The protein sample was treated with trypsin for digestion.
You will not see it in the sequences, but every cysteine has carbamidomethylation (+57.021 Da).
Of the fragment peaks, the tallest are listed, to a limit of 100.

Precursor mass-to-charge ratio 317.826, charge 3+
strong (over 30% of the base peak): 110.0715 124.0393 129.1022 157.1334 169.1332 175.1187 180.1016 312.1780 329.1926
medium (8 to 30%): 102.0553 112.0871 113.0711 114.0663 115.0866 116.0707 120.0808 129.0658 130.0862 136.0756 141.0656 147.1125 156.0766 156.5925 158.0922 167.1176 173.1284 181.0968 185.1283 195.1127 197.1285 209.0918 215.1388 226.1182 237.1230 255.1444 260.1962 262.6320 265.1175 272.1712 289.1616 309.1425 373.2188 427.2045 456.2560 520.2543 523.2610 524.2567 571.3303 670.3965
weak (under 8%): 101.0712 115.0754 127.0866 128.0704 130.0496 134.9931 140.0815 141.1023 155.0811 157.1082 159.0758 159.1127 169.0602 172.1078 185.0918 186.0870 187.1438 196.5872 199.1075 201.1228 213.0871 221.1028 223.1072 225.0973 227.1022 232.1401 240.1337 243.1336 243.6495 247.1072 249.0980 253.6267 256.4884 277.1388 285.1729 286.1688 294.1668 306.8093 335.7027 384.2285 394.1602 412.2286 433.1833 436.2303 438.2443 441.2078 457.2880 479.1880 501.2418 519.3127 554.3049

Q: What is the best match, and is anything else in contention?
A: NALEPDHR
Match probability: 98%

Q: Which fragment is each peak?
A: y1 = 175.1187 | y2 = 312.1780 | H immonium = 110.0715 | y4^2+ = 262.6320 | a2 = 158.0922 | y2^2+ = 156.5925 | y4 = 524.2567 | E immonium = 102.0553 | R-17 immonium = 112.0871 | y3 = 427.2045 | b2-17 = 169.0602 | y4-18^2+ = 253.6267 | b2 = 186.0870 | y2-18 = 294.1668 | int EPDH = 479.1880 | y1-18 = 157.1082

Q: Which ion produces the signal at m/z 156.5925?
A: What appears at m/z 156.5925 is y2^2+, namely the last 2 residues (HR), charge 2+.

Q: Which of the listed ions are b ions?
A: b2.

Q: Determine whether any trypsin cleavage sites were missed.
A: No missed cleavages.

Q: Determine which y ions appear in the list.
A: y1, y2, y3 and y4.